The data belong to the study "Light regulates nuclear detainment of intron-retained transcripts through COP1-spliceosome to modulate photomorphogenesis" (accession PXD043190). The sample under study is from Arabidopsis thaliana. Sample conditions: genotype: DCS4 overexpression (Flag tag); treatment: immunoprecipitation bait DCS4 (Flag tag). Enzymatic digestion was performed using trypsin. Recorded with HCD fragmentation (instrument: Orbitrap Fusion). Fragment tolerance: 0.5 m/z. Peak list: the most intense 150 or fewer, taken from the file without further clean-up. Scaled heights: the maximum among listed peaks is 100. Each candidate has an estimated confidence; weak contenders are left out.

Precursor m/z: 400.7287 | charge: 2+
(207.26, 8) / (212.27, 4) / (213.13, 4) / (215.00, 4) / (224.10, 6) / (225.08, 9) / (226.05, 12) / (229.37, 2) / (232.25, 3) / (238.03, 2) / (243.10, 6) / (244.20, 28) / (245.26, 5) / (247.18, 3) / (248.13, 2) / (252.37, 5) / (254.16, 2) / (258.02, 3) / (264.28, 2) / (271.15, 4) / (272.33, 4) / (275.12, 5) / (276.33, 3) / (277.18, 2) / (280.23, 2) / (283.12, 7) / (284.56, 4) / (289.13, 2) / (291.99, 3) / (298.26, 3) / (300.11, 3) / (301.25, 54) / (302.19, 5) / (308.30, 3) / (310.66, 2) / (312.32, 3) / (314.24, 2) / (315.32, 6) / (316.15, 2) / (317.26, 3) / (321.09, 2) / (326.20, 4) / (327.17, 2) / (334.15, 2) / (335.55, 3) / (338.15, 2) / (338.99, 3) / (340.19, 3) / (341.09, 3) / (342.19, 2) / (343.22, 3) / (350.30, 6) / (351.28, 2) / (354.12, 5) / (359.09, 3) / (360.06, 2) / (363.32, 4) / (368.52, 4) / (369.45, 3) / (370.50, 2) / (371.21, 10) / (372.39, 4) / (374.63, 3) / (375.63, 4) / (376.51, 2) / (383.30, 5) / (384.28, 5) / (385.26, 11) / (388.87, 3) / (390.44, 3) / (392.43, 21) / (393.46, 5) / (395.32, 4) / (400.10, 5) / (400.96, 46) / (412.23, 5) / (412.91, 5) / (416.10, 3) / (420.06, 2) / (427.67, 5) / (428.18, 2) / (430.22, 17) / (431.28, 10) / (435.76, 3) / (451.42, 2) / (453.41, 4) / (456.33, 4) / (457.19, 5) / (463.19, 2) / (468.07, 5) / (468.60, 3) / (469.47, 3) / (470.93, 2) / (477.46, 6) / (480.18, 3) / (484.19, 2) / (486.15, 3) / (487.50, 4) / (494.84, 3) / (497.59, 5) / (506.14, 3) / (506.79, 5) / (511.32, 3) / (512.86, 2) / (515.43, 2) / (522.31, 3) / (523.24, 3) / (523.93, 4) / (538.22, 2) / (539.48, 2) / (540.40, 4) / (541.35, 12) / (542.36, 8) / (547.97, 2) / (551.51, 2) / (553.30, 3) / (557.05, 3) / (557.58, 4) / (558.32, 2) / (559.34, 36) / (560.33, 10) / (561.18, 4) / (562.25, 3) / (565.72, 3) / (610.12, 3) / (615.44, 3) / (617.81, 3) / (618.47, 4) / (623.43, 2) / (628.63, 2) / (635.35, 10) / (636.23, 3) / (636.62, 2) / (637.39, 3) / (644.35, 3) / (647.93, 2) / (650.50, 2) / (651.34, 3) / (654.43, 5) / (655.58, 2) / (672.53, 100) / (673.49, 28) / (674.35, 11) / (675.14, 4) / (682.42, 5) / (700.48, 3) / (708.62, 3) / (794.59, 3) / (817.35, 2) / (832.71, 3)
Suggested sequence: KLEEGPK (99%)
Formula: C35H61N9O12 | Share of listed intensity explained: 35% | Backbone bonds with an ion: 5 of 6 | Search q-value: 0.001 | Order not fixed by the main ion series: P6-K7
Labelled peaks:
m/z 225.08: b2-NH3+
m/z 244.20: y2+
m/z 301.25: y3+
m/z 371.21: b3+
m/z 430.22: y4+
m/z 541.35: y5-H2O+
m/z 559.34: y5+
m/z 560.33: y5+ isotope
m/z 672.53: y6+
m/z 673.49: y6+ isotope